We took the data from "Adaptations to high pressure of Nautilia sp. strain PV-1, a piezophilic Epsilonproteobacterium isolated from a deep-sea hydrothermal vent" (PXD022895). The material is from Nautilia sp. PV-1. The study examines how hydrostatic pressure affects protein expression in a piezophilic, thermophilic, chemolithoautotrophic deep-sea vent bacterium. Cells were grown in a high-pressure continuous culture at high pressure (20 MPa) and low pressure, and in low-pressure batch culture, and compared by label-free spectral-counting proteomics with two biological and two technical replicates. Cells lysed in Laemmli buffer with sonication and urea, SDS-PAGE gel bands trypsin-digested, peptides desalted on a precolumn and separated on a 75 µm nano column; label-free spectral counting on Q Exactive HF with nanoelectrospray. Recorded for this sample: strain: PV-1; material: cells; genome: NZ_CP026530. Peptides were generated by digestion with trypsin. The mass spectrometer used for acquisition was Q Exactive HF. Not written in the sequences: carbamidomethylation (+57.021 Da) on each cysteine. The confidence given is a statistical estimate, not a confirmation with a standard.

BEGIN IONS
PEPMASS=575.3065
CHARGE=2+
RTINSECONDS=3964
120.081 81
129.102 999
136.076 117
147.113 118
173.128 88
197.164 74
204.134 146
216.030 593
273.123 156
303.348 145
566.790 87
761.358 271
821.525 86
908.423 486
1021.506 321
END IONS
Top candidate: KLFAQNWDK (confidence 0.99)
Calculated monoisotopic mass: 1148.5978 Da; Matched intensity: 67%; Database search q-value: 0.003; Protein match: ATP-citrate synthase (ATP-citrate (Pro-S-)-lyase) (NAMH_0713, B9L916); Residues: 13-21; Measured neutral mass: 1148.598 Da
Interpreted peaks: imm(F) (120.081) | y(1)-H2O (129.102) | y(1) (147.113) | y(4)-NH3^2 (273.123) | parent-NH3^2 (566.790) | y(6) (761.358) | y(7) (908.423) | y(8) (1021.506)